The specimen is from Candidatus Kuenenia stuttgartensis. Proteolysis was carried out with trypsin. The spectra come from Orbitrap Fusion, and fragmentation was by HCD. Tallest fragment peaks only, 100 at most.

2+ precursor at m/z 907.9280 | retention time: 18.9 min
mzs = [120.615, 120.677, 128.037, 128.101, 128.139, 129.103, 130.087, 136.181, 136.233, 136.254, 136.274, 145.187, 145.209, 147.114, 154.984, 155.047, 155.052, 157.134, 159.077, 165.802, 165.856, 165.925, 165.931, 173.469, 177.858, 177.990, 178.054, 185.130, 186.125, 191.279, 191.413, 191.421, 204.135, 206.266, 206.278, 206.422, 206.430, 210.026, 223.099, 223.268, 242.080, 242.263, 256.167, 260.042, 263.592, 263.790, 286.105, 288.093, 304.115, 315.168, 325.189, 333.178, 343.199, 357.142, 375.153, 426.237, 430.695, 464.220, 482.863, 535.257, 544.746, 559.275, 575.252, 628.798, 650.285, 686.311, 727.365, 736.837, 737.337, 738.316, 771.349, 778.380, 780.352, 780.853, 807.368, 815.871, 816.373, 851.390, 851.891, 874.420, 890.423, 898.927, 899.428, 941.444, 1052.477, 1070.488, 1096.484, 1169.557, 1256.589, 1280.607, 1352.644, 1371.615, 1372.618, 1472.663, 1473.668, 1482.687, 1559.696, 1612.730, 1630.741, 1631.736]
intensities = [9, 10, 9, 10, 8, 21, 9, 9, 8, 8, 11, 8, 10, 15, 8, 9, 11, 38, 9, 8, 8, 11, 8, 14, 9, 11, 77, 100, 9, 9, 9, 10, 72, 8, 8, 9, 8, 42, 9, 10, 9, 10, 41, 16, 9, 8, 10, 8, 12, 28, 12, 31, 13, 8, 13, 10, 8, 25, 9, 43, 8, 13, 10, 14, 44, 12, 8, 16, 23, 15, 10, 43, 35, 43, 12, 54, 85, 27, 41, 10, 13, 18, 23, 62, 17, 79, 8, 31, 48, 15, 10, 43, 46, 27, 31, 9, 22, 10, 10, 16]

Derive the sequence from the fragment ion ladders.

Taking the precursor at m/z 907.9280 with its charge of 2+, we get a neutral mass of 1813.841 Da.

y series, C-terminal residue first, counted from water plus a proton (19.018):
y1 147.114: +128.096 = K
y2 204.135: +57.021 = G
y3 333.178: +129.043 = E
y4 464.220: +131.042 = M
y5 535.257: +71.037 = A
y6 650.285: +115.028 = D
y7 778.380: +128.095 = K
y8 941.444: +163.064 = Y
y9 1070.488: +129.044 = E
y10 1169.557: +99.069 = V
y11 1256.589: +87.032 = S
y12 1371.615: +115.026 = D
y13 1472.663: +101.048 = T
y14 1559.696: +87.033 = S
y15 1630.741: +71.045 = A
Going from the last y ion to the whole peptide (MH+): 184.11 = a gap that may be A + L/I (this step gives no order)

b series | from N-terminus | start H+ (1.007):
b2 185.130: +184.123 = a gap that may be A + L/I (this step gives no order)
b3 256.167: +71.037 = A
b4 343.199: +87.032 = S
b6 559.275: +216.076 = a gap that may be D + T, or E + S (this step gives no order)
b? 874.420: +315.145 = an unread stretch
b? 1280.607: +406.187 = an unread stretch
b? 1482.687: +202.080 = a gap that may be A + M, or T + T (this step gives no order)
What is left from the last b ion to MH+ less water: 314.15 = a gap that may be Q + W (this step gives no order)

Putting the steps together: [gap 184.123]ASTDSVEYKDAMEGK. This is not a full sequence.

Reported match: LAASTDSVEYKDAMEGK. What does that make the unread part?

LA accounts for the 184.123 gap (calc. 184.121).
Calculated mass 1813.840 Da; observed 1813.841 Da.

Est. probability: 0.99
Peak annotations: {"129.103": "y1-H2O", "130.087": "y1-NH3", "147.114": "y1", "157.134": "a2", "159.077": "internal-AS", "185.130": "b2", "186.125": "y2-H2O", "204.135": "y2", "256.167": "b3", "286.105": "internal-STD-H2O", "304.115": "internal-STD", "315.168": "y3-H2O", "325.189": "b4-H2O", "333.178": "y3", "343.199": "b4", "375.153": "internal-ASTD", "426.237": "b5-H2O", "464.220": "y4", "535.257": "y5", "559.275": "b6", "628.798": "y11^2+", "650.285": "y6", "686.311": "y12^2+", "727.365": "b8-H2O", "736.837": "y13^2+", "737.337": "y13^2+ isotope", "771.349": "y14-H2O^2+", "778.380": "y7", "780.352": "y14^2+", "780.853": "y14^2+ isotope", "815.871": "y15^2+", "816.373": "y15^2+ isotope", "851.390": "y16^2+", "851.891": "y16^2+ isotope", "874.420": "b9", "898.927": "p-H2O^2+", "899.428": "p-H2O^2+ isotope", "941.444": "y8", "1052.477": "y9-H2O", "1070.488": "y9", "1169.557": "y10", "1256.589": "y11", "1280.607": "b12", "1371.615": "y12", "1372.618": "y12 isotope", "1472.663": "y13", "1473.668": "y13 isotope", "1482.687": "b14", "1559.696": "y14", "1612.730": "y15-H2O", "1630.741": "y15", "1631.736": "y15 isotope"}